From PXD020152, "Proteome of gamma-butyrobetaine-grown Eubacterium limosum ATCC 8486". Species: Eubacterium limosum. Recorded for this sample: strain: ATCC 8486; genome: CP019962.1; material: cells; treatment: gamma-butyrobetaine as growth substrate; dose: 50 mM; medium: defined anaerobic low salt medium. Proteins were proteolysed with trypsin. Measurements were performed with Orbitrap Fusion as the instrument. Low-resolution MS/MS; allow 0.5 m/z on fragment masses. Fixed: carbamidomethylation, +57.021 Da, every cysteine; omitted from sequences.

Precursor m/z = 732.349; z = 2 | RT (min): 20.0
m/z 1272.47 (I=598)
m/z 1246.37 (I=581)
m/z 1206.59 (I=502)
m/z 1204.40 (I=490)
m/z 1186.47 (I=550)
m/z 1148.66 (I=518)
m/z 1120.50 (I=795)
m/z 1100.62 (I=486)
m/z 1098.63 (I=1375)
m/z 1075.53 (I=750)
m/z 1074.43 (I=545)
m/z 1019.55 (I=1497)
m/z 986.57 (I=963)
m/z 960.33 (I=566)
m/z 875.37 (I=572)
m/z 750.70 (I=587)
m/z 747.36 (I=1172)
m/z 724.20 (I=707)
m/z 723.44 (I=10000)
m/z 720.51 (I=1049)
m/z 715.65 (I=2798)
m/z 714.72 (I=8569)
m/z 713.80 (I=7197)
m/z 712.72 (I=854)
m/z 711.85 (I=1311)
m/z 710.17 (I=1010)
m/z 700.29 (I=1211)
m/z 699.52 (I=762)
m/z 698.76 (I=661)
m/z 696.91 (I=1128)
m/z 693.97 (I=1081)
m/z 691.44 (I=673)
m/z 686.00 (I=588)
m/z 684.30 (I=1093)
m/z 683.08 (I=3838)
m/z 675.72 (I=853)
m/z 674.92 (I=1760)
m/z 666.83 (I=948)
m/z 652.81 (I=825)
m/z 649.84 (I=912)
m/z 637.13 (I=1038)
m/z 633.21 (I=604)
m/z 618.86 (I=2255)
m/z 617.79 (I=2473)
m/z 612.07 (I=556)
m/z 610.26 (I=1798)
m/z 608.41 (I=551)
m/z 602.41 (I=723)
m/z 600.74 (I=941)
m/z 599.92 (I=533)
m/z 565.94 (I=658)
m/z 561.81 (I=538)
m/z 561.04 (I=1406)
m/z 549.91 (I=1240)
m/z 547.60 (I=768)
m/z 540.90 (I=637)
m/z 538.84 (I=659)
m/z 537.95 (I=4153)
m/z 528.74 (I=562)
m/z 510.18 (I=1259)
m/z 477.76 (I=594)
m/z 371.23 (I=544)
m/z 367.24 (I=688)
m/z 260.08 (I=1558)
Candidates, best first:
  EDAEGSKEASAELK - confident
Chemical formula: C59H98N16O27; Monoisotopic mass: 1462.6787 Da; Explained intensity: 25%; Bonds covered: 7 of 13; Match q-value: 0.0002; Source protein: Pyruvate:ferredoxin oxidoreductase (nifJ, A0AAC9W427); Protein positions: 918-931; Observed mass: 1462.683 Da
Annotated peaks: {"260.08": "y2", "371.23": "y3-H2O", "510.18": "y10^2+", "610.26": "y12^2+", "700.29": "b7-NH3", "723.44": "precursor-H2O^2+", "747.36": "y7", "875.37": "y8", "1019.55": "y10", "1075.53": "b11", "1148.66": "y11", "1186.47": "b12-H2O", "1204.40": "b12"}